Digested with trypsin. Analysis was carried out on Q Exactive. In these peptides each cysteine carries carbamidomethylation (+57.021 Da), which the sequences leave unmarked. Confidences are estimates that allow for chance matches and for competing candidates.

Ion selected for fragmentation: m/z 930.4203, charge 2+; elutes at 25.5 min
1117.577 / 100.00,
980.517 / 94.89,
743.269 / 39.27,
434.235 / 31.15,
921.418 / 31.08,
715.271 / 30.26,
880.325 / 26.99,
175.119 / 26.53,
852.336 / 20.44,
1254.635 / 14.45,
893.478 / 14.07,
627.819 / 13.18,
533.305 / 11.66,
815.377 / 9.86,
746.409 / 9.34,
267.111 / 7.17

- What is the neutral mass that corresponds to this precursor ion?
  By the relation M = (m/z − 1.00728) × 2, M is 1858.826 Da.

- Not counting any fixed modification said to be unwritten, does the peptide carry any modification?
  No, none to report.

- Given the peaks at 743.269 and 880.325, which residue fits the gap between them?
  Spacing 137.056 -> histidine (H), residue mass 137.059.

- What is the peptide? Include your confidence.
  MSEEEHHSFNVVGTTR [99%]

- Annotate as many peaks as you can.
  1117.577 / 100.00 [y10],
980.517 / 94.89 [y9],
743.269 / 39.27 [b6],
434.235 / 31.15 [y4],
921.418 / 31.08 [parent-H2O^2+],
715.271 / 30.26 [a6],
880.325 / 26.99 [b7],
175.119 / 26.53 [y1],
852.336 / 20.44 [a7],
1254.635 / 14.45 [y11],
893.478 / 14.07 [y8],
627.819 / 13.18 [y11^2+],
533.305 / 11.66 [y5],
815.377 / 9.86 [unknown],
746.409 / 9.34 [y7],
267.111 / 7.17 [int. EH]

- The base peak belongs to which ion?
  The peak at m/z 1117.577 is y10: the last 10 residues (HSFNVVGTTR), charge 1+.